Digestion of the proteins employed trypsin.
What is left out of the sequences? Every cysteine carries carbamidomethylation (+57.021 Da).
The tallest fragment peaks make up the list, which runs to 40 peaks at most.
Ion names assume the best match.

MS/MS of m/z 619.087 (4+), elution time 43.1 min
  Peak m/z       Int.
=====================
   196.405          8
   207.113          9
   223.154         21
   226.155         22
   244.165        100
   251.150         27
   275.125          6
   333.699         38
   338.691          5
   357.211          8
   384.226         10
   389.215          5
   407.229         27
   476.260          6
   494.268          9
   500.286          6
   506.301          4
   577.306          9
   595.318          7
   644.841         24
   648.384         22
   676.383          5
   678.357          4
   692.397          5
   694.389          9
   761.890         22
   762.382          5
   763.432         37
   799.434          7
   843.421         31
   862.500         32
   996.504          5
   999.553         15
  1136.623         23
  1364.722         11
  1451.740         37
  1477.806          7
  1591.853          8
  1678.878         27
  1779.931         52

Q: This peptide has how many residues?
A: Length: 22 residues.

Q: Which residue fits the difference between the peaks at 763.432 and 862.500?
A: Difference 99.068, in line with valine (V) (residue mass 99.068).

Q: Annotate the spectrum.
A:
mz,ion
223.154,a(2)
226.155,y(2)-H2O
244.165,y(2)
251.150,b(2)
275.125,internal-HH
338.691,b(6)-H2O++
357.211,internal-LKD
389.215,b(7)-H2O++
407.229,y(3)
476.260,b(4)-H2O
494.268,b(4)
500.286,y(9)++
506.301,y(4)
577.306,b(5)-H2O
595.318,b(5)
676.383,b(6)-H2O
692.397,y(6)
694.389,b(6)
763.432,y(7)
862.500,y(8)
996.504,b(9)
999.553,y(9)
1136.623,y(10)
1364.722,y(12)
1477.806,y(13)
1591.853,y(14)
1678.878,y(15)
1779.931,y(16)

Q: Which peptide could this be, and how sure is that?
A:
- HLKDTVTSNLLDHHVASVVYPK: 0.99

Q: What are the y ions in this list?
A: y2, y3, y4, y6, y7, y8, y9, y10, y12, y13, y14, y15 and y16.

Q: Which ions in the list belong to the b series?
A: b2, b4, b5, b6 and b9.

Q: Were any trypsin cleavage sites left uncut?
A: No cut occurred after K3, so the count is 1.

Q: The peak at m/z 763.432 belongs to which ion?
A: m/z: 763.432 | Ion: y(7) | Description: the last 7 residues (ASVVYPK), charge 1+